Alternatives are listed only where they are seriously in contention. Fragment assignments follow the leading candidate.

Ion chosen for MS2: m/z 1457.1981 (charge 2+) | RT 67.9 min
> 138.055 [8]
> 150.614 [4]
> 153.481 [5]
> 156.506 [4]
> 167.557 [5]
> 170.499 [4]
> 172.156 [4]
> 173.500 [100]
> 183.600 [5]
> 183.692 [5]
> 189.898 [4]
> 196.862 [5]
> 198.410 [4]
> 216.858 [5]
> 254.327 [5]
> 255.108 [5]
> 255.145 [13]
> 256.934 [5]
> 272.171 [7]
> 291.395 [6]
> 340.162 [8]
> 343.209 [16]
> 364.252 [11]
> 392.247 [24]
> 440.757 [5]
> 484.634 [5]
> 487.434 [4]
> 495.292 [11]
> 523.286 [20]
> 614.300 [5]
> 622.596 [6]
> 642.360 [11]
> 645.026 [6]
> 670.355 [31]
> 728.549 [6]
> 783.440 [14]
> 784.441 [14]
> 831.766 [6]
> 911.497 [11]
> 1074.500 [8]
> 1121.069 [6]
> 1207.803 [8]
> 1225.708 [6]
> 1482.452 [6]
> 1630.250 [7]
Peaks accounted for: y2-NH3 at 255.145, y2 at 272.171, y3 at 343.209, a1 at 364.252, b1 at 392.247, a2 at 495.292, b2 at 523.286, a3 at 642.360, b3 at 670.355, b4 at 783.440, b4 M+1 at 784.441, b5 at 911.497, y12 at 1074.500
Candidate: (tmtpro)-SMFLQMGTTTGPPGEAGGASGMAEAPR
Confidence: 0.90
Mods: a TMTpro tag on the N-terminus | Chemical formula: C116[13C]7H198N32[15N]2O41S3 | Monoisotopic mass: 2912.3791 Da | Observed mass: 2912.382 Da | Order taken from the database: M6-E15, A16-E24, P26-R27

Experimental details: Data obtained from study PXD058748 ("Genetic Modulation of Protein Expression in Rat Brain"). The sample was obtained from Rattus norvegicus. Experimental condition: material: whole brain. Protease used: trypsin. MS2 spectra: HCD, acquired on Orbitrap Fusion.